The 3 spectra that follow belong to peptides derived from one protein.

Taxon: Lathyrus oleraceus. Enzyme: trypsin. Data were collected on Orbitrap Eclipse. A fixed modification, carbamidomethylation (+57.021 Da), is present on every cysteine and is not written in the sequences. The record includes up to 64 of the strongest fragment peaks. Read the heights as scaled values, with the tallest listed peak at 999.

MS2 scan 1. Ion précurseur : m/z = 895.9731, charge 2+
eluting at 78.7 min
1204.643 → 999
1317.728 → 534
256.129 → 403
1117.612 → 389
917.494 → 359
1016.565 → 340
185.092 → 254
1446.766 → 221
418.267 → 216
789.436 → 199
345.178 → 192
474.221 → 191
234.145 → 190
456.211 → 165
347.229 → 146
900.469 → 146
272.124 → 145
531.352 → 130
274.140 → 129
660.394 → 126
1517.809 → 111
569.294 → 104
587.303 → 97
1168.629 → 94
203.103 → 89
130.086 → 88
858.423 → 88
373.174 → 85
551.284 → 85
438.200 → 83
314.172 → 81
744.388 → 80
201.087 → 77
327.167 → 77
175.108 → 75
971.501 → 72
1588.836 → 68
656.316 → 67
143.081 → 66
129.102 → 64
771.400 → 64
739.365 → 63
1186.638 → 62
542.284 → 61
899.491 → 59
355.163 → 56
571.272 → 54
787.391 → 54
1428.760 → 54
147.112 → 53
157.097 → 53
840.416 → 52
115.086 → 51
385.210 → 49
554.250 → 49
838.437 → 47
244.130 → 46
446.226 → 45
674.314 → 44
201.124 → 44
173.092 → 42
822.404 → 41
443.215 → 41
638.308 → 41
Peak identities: 147.11 [y1 +K], 234.15 [y2 +S], 347.23 [y3 +L], 418.27 [y4 +A], 531.35 [y5 +L], 660.39 [y6 +E], 789.44 [y7 +E], 917.49 [y8 +Q], 1016.57 [y9 +V], 1117.61 [y10 +T], 1204.64 [y11 +S], 1317.73 [y12 +L], 1446.77 [y13 +E], 1517.81 [y14 +A], 1588.84 [y15 +A], 203.10 [b2 +TT], 274.14 [b3 +A], 345.18 [b4 +A], 474.22 [b5 +E], 587.30 [b6 +L], 129.10 [y1-H2O], 130.09 [y1-NH3], 899.49 [y8-H2O], 900.47 [y8-NH3], 1186.64 [y11-H2O], 1428.76 [y13-H2O], 185.09 [b2-H2O], 256.13 [b3-H2O], 327.17 [b4-H2O], 456.21 [b5-H2O], 569.29 [b6-H2O], 175.11 [a2], 446.23 [a5], 115.09 [int(AA-CO)], 143.08 [int(AA)], 173.09 [int(TA)], 201.09 [int(AE)], 201.12 [int(LS)], 244.13 [int(TAA)], 272.12 [int(AAE)], 314.17 [int(AEL)], 373.17 [int(TAAE)], 385.21 [int(AAEL)], 443.22 [int(EELA)]
Suggested sequence: TTAAELSTVQEELALSK
Match probability: 99%

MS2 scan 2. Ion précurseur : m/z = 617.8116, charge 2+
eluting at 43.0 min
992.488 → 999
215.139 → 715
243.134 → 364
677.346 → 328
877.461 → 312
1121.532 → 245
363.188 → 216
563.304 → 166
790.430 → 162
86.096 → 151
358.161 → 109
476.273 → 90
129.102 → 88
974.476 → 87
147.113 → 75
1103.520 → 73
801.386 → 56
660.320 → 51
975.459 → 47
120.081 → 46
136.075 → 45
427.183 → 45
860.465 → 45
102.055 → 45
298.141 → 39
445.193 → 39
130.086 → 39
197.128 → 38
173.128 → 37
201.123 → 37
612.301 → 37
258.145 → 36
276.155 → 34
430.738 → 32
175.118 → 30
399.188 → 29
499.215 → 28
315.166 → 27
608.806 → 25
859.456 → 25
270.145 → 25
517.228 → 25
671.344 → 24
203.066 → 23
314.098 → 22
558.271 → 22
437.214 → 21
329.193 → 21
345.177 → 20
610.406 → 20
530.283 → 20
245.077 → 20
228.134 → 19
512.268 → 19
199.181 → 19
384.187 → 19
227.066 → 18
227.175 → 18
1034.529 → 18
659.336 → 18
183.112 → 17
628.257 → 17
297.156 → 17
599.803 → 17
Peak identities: 147.11 [y1 +K], 276.16 [y2 +E], 363.19 [y3 +S], 476.27 [y4 +L], 563.30 [y5 +S], 677.35 [y6 +N], 790.43 [y7 +L], 877.46 [y8 +S], 992.49 [y9 +D], 1121.53 [y10 +E], 243.13 [b2 +LE], 358.16 [b3 +D], 445.19 [b4 +S], 129.10 [y1-H2O], 130.09 [y1-NH3], 258.15 [y2-H2O], 345.18 [y3-H2O], 659.34 [y6-H2O], 660.32 [y6-NH3], 859.46 [y8-H2O], 974.48 [y9-H2O], 975.46 [y9-NH3], 1103.52 [y10-H2O], 427.18 [b4-H2O], 215.14 [a2], 608.81 [precursor-H2O 2+], 173.13 [int(SL-CO)], 183.11 [int(SL-H2O)], 201.12 [int(SL)], 203.07 [int(DS)], 227.07 [int(ED-H2O)], 228.13 [int(LN)], 245.08 [int(ED)], 297.16 [int(SLN-H2O)], 315.17 [int(SLN)], 86.10 [Imm-L/I], 102.06 [Imm-E]
Suggested sequence: LEDSLNSLSEK
Match probability: 99%

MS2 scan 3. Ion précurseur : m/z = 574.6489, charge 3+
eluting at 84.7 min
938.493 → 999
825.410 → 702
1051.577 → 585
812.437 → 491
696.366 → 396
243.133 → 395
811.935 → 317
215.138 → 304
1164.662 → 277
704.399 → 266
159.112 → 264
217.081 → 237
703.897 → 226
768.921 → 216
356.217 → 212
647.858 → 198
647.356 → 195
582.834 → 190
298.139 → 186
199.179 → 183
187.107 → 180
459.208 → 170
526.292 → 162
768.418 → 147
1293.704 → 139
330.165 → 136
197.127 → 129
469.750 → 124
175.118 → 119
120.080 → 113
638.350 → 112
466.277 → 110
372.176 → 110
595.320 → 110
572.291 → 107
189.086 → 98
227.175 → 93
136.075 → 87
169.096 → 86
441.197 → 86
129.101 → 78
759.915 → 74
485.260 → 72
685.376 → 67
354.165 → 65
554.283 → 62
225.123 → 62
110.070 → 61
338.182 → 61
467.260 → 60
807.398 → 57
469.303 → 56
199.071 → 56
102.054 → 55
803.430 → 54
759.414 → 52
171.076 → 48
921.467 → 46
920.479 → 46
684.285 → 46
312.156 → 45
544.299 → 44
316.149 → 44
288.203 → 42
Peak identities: 175.12 [y1 +R], 338.18 [y2 +Y], 466.28 [y3 +K], 595.32 [y4 +E], 696.37 [y5 +T], 825.41 [y6 +E], 938.49 [y7 +L], 469.75 [y7 2+], 1051.58 [y8 +L], 526.29 [y8 2+], 1164.66 [y9 +L], 582.83 [y9 2+], 1293.70 [y10 +E], 647.36 [y10 2+], 703.90 [y11 2+ +L], 768.42 [y12 2+ +E], 811.94 [y13 2+ +S], 187.11 [b2 +VS], 316.15 [b3 +E], 807.40 [y6-H2O], 920.48 [y7-H2O], 921.47 [y7-NH3], 638.35 [y10-H2O 2+], 759.41 [y12-H2O 2+], 169.10 [b2-H2O], 298.14 [b3-H2O], 159.11 [a2], 189.09 [int(SE-CO)], 199.07 [int(SE-H2O)], 199.18 [int(LL-CO)], 215.14 [int(EL-CO)], 217.08 [int(SE)], 225.12 [int(EL-H2O)], 227.18 [int(LL)], 243.13 [int(EL)], 312.16 [int(SEL-H2O)], 330.17 [int(SEL)], 354.17 [int(ELE-H2O)], 356.22 [int(LEL)], 372.18 [int(ELE)], 459.21 [int(SELE)], 469.30 [int(LELL)], 485.26 [int(ELEL)], 102.05 [Imm-E], 136.08 [Imm-Y], 647.86 [y10 2+ 13C], 704.40 [y11 2+ 13C], 759.92 [y12-H2O 2+ 13C], 768.92 [y12 2+ 13C], 812.44 [y13 2+ 13C]
Suggested sequence: VSELELLLETEKYR
Match probability: 99%

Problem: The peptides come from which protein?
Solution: Uncharacterized protein (KIW84_074098, A0A9D4VSV0, Pisum sativum).

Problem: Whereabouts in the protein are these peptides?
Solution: TTAAELSTVQEELALSK (277-293), VSELELLLETEKYR (625-638), LEDSLNSLSEK (712-722).

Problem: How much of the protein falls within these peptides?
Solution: 42/1360 residues (3%).